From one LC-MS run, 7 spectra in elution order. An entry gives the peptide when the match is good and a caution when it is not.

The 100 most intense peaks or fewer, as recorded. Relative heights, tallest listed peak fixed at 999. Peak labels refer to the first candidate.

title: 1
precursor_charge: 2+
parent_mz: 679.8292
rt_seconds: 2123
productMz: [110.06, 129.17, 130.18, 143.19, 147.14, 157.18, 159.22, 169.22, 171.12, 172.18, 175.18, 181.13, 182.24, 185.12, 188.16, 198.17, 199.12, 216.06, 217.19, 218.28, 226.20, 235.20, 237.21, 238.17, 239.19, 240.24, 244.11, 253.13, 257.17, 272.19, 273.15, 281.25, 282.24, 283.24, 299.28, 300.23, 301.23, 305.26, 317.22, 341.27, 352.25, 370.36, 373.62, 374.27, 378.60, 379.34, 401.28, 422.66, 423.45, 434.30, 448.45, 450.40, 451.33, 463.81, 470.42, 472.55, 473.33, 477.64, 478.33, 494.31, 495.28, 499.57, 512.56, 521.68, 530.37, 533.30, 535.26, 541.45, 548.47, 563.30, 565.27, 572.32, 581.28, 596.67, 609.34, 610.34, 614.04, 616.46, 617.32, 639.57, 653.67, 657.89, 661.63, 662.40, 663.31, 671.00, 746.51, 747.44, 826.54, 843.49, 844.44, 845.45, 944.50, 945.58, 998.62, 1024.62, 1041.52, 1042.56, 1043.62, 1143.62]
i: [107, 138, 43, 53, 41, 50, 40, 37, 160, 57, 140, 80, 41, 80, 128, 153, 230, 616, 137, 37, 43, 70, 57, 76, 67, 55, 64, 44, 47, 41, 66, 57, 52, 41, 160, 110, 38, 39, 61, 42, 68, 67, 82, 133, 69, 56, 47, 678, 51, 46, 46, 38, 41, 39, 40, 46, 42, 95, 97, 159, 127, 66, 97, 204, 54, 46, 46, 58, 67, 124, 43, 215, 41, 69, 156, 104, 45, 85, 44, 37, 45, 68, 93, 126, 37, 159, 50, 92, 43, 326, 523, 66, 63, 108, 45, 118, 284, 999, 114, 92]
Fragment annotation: 110.06 H immonium; 157.18 y1-H2O; 175.18 y1; 188.16 a2; 198.17 b2-H2O; 199.12 b2-NH3; 216.06 b2; 299.28 b3-H2O; 305.26 y2-NH3; 317.22 b3; 373.62 y6^2; 422.66 y7^2; 494.31 y4; 609.34 y5; 843.49 y7; 944.50 y8; 1041.52 y9
Candidates, best first:
1. NTTPTPHDATFR with an M+1 precursor | 0.99
PTMs: none

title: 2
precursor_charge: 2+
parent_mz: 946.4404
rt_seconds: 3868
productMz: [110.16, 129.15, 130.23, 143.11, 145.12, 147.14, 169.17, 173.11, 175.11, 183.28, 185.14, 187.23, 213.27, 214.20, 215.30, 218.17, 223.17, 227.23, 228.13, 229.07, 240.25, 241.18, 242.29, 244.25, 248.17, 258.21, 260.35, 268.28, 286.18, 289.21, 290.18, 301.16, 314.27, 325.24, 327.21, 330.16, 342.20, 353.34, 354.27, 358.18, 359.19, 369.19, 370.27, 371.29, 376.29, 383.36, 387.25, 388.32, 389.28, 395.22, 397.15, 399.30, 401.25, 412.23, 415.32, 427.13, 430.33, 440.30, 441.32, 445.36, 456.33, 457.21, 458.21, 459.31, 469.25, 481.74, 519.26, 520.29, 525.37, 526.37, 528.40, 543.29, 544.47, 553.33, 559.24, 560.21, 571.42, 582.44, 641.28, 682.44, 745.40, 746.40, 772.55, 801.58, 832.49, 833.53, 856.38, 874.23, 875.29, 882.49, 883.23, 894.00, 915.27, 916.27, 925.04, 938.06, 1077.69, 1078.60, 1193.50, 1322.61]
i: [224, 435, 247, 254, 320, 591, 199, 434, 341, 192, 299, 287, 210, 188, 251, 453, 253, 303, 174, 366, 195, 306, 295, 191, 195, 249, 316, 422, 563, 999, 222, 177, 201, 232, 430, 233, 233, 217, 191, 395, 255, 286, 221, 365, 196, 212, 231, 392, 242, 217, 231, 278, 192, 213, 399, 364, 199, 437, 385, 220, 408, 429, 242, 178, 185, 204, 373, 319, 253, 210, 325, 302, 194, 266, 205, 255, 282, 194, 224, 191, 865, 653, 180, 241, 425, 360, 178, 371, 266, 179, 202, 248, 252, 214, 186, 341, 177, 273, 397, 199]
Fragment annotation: 129.15 y1-H2O; 145.12 a2; 147.14 y1; 173.11 b2; 218.17 y2; 258.21 a3; 268.28 b3-H2O; 286.18 b3; 289.21 y3; 388.32 y4; 401.25 b4; 430.33 a5; 440.30 b5-H2O; 458.21 b5; 519.26 y5; 543.29 a6; 553.33 b6-H2O; 571.42 b6; 682.44 b7-H2O; 745.40 y7; 832.49 y8; 1078.60 y10
Candidates, best first:
1. ATIDGLENMN(+0.98)SPEMVAAK | 0.65
2. ATIDGLEN(+0.98)MNSPEMVAAK | 0.30
The site of the modification is ambiguous.

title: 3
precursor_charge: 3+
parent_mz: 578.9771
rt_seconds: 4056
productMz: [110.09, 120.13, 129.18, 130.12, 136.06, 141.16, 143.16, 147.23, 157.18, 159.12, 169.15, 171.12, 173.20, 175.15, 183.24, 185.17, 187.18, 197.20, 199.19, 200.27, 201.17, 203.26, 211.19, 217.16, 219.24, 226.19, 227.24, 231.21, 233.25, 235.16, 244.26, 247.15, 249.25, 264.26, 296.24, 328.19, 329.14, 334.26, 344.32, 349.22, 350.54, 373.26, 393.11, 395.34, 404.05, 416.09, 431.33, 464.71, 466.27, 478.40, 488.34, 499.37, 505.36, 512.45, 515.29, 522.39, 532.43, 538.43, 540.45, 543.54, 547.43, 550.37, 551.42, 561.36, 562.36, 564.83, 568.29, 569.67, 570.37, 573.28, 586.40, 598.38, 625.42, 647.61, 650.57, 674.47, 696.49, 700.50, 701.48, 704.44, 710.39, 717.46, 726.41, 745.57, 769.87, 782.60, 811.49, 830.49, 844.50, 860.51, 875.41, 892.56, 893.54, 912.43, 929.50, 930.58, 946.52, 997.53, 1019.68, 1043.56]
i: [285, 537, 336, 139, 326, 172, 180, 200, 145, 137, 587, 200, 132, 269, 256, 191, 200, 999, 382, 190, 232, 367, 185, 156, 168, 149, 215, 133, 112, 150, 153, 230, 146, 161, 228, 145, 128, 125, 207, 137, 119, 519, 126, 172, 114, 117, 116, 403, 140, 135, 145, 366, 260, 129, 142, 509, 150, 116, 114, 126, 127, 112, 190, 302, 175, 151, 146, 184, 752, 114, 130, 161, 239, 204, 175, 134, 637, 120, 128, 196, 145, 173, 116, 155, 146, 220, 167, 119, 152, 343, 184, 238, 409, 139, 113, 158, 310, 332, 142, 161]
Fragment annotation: 110.09 H immonium; 120.13 F immonium; 157.18 y1-H2O; 169.15 a2; 175.15 y1; 197.20 b2; 344.32 b3; 373.26 y3; 464.71 y13^3; 488.34 y4; 499.37 y9^2; 522.39 b5-H2O; 598.38 y11^2; 696.49 y13^2; 704.44 y6; 769.87 y14^2; 860.51 y8; 997.53 y9
Candidates, best first:
1. (+26.02)-LGFPVVVHGVSEDPTR | 0.85
PTMs: an acetaldehyde adduct on the N-terminus

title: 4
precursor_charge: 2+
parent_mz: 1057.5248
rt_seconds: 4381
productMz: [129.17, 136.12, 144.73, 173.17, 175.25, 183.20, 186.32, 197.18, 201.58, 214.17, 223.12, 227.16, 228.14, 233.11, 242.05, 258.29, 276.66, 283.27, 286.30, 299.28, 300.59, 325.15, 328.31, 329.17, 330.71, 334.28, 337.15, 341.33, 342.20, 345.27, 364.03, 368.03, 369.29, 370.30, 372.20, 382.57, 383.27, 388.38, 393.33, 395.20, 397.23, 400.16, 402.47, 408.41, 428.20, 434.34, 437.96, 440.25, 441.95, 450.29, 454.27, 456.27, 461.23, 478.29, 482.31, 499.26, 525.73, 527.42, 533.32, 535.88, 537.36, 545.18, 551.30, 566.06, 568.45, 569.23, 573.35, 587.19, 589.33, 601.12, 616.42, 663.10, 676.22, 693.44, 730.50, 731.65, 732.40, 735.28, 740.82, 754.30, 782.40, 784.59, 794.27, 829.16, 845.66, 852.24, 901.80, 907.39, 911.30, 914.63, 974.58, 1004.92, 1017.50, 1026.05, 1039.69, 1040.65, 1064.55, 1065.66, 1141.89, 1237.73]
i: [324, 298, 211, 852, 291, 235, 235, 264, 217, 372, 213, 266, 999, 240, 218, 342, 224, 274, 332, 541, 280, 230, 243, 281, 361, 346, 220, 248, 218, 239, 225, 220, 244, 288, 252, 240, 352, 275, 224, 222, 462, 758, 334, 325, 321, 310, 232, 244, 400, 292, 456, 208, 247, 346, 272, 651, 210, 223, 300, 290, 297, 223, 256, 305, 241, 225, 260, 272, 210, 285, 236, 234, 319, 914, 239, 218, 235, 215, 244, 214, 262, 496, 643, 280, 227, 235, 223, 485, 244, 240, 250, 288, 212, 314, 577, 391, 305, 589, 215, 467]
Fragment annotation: 129.17 y1-H2O; 173.17 b2; 258.29 a3; 286.30 b3; 372.20 a4; 383.27 b4-NH3; 400.16 b4; 478.29 y3; 482.31 b5-NH3; 499.26 b5; 568.45 b6-H2O; 589.33 y4-NH3; 693.44 y5; 730.50 b8; 794.27 y6; 907.39 y7; 1065.66 y9; 1237.73 y11
Candidates, best first:
1. TALNVSGSM(+15.99)TAGTLTSQW(+31.99)LK | 0.90
PTMs: oxidation on M9 and dioxidation on W18

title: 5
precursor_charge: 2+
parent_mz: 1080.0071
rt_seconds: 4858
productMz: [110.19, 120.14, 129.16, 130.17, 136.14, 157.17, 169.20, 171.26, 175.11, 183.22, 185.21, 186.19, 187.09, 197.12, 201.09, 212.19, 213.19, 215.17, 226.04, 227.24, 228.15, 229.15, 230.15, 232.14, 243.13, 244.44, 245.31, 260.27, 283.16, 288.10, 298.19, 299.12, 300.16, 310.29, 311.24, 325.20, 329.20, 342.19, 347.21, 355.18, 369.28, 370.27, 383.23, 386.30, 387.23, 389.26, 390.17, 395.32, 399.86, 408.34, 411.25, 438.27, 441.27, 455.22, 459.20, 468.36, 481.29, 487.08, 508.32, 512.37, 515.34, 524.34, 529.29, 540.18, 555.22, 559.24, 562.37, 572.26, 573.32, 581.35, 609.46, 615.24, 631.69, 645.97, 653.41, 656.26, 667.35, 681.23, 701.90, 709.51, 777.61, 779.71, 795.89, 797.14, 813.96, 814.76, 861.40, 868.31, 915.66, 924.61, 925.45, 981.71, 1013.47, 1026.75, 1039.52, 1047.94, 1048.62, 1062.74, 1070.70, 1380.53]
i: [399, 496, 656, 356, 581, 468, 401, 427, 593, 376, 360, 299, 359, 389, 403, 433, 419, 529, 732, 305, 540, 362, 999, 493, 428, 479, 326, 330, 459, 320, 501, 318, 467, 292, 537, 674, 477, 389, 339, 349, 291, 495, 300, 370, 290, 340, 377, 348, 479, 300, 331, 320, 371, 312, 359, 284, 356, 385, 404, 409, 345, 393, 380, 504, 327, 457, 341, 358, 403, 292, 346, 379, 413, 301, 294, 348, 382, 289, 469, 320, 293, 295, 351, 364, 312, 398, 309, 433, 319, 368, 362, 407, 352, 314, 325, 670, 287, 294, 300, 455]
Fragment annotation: 175.11 y1; 283.16 a2; 311.24 b2; 408.34 b3; 581.35 a6; 797.14 y6; 868.31 y7; 1380.53 y12
Candidates, best first:
1. YM(+15.99)PSGGAVANLTLATSESW(+31.99)R | 0.35

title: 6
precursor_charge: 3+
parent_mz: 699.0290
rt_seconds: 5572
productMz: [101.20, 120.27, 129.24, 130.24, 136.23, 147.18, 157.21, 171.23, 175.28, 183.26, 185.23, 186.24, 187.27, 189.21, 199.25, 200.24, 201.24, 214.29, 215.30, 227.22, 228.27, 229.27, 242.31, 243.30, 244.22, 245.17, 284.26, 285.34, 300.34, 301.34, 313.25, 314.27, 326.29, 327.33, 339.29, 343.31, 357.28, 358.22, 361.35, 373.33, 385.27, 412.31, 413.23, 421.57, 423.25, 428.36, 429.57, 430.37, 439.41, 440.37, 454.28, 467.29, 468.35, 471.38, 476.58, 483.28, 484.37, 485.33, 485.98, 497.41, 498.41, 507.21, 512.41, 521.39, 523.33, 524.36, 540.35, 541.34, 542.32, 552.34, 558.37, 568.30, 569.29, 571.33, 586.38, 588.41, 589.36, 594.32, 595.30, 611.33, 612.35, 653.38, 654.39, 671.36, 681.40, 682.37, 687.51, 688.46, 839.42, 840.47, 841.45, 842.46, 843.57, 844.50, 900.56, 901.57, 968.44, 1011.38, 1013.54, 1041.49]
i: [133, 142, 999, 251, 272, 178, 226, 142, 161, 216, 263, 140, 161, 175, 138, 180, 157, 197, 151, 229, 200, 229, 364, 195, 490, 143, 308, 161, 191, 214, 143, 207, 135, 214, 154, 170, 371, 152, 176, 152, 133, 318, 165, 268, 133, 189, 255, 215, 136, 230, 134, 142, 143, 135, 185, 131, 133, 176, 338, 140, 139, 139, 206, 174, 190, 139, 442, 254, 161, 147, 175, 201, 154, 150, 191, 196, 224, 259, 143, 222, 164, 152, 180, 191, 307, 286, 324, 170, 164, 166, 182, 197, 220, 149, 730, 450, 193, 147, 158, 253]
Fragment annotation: 129.24 y1-H2O; 136.23 Y immonium; 147.18 y1; 361.35 y3; 571.33 b6-H2O or y5-NH3; 588.41 y5; 687.51 y6; 688.46 y6+i; 843.57 y8; 844.50 y8+i; 900.56 y9; 901.57 y9+i; 1011.38 b10; 1013.54 y10
Candidates, best first:
1. GPM(+15.99)SSLYGSDALGGVVNIITK | 0.90
PTMs: oxidation on M3

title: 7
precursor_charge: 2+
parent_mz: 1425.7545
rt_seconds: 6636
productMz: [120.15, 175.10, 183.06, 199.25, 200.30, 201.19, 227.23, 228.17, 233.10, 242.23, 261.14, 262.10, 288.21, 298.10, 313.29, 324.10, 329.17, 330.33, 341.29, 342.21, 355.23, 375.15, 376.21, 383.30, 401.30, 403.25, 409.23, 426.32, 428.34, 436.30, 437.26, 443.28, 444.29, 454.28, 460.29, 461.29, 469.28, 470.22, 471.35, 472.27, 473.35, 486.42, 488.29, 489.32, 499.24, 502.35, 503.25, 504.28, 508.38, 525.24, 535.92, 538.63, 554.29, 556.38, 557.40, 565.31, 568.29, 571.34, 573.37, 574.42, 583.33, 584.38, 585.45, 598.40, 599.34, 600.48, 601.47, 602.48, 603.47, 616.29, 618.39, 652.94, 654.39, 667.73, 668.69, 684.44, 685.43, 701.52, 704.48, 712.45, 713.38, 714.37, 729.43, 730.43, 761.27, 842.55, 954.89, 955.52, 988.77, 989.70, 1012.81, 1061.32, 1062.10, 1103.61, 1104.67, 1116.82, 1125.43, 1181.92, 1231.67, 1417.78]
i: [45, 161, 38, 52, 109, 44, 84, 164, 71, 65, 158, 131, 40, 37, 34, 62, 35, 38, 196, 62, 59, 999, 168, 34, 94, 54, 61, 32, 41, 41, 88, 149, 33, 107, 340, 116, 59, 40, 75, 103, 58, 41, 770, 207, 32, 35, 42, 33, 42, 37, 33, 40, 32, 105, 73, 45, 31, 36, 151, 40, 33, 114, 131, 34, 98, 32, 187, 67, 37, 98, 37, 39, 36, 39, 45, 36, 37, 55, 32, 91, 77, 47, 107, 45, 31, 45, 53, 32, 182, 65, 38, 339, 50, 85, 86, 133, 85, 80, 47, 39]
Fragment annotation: 120.15 F immonium; 175.10 y1; 233.10 a2; 261.14 b2; 288.21 y2; 375.15 b3; 376.21 b3+i; 383.30 y3-H2O; 401.30 y3; 454.28 y4-H2O; 460.29 a4; 471.35 b4-NH3; 472.27 y4; 488.29 b4; 489.32 b4+i; 568.29 y5-NH3; 573.37 a5; 583.33 b5-H2O; 584.38 b5-NH3; 585.45 y5; 601.47 b5; 602.48 b5+i; 701.52 a6; 712.45 b6-NH3; 729.43 b6; 730.43 b6+i; 988.77 y8; 989.70 y8+i; 1061.32 y18^2; 1103.61 y9; 1125.43 b10 or y19^2; 1181.92 y20^2; 1231.67 y10; 1417.78 y12
Candidates, best first:
1. LFNLIQPDIAC(+57.02)FGEKDFQQLALIR with an M+1 precursor | 0.99
PTMs: carbamidomethylation on C11

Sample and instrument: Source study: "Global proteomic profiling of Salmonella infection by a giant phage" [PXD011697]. The sample is from Salmonella phage SPN3US. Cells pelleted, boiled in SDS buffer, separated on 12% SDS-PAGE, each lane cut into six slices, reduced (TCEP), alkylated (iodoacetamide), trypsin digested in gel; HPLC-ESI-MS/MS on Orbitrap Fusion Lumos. Sample conditions: material: cells; medium: M9CA medium with glucose. Proteins were proteolysed with trypsin. Spectra were acquired on Orbitrap Fusion Lumos. Expect fragment mass errors of up to 0.5 m/z.